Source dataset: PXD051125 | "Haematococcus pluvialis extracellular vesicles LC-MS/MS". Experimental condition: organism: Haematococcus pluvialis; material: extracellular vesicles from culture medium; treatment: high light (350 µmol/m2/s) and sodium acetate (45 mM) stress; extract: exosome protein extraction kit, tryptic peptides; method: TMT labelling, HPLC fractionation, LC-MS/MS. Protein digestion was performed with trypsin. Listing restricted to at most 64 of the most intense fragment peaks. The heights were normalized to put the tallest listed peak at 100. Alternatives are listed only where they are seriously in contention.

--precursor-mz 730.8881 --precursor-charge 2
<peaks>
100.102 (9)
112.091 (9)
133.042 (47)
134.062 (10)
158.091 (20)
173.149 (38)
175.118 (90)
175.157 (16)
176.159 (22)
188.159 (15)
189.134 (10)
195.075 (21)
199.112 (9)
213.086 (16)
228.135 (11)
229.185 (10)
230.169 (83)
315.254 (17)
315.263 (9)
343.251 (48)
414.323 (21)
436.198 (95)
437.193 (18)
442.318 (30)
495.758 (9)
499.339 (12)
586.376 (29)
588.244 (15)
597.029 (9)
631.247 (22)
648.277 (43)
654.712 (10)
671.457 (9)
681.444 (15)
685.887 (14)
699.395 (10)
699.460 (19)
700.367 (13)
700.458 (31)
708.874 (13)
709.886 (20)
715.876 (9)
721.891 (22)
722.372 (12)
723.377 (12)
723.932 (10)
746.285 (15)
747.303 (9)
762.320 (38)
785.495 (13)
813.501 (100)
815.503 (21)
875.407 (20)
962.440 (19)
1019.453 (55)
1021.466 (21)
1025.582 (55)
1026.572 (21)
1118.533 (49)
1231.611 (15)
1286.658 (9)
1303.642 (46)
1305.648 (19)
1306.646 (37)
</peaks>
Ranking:
1. (+229.16)-IVGSINPDC(+57.02)TR, 0.99
PTMs: a TMT 6/10/11-plex tag on the N-terminus and carbamidomethylation on C9; Formula: C58[13C]4H106N17[15N]O20S; Calculated monoisotopic mass: 1459.7656 Da; Mass error: -2.7 ppm; Matched intensity: 62%; Bond coverage: 8 of 10; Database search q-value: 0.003; Measured neutral mass: 1459.762 Da; Cleavage: one end was not made by the enzyme
Peak assignments:
<peaks>
100.102 (9) <none>
112.091 (9) <none>
133.042 (47) <imm C(cam)>
134.062 (10) <none>
158.091 (20) <y(1)-NH3>
173.149 (38) <none>
175.118 (90) <y(1)>
175.157 (16) <none>
176.159 (22) <none>
188.159 (15) <none>
189.134 (10) <none>
195.075 (21) <none>
199.112 (9) <none>
213.086 (16) <int. PD>
228.135 (11) <int. IN>
229.185 (10) <none>
230.169 (83) <whole tag>
315.254 (17) <none>
315.263 (9) <a(1)>
343.251 (48) <b(1)>
414.323 (21) <a(2)>
436.198 (95) <y(3)>
437.193 (18) <none>
442.318 (30) <b(2)>
495.758 (9) <none>
499.339 (12) <b(3)>
586.376 (29) <b(4)>
588.244 (15) <none>
597.029 (9) <none>
631.247 (22) <y(5)-NH3>
648.277 (43) <y(5)>
654.712 (10) <none>
671.457 (9) <none>
681.444 (15) <b(5)-H2O>
685.887 (14) <none>
699.395 (10) <none>
699.460 (19) <b(5)>
700.367 (13) <none>
700.458 (31) <none>
708.874 (13) <none>
709.886 (20) <none>
715.876 (9) <none>
721.891 (22) <precursor-H2O++>
722.372 (12) <precursor-NH3++>
723.377 (12) <none>
723.932 (10) <none>
746.285 (15) <none>
747.303 (9) <none>
762.320 (38) <y(6)>
785.495 (13) <none>
813.501 (100) <b(6)>
815.503 (21) <none>
875.407 (20) <y(7)>
962.440 (19) <y(8)>
1019.453 (55) <y(9)>
1021.466 (21) <none>
1025.582 (55) <b(8)>
1026.572 (21) <none>
1118.533 (49) <y(10)>
1231.611 (15) <none>
1286.658 (9) <b(10)>
1303.642 (46) <none>
1305.648 (19) <none>
1306.646 (37) <none>
</peaks>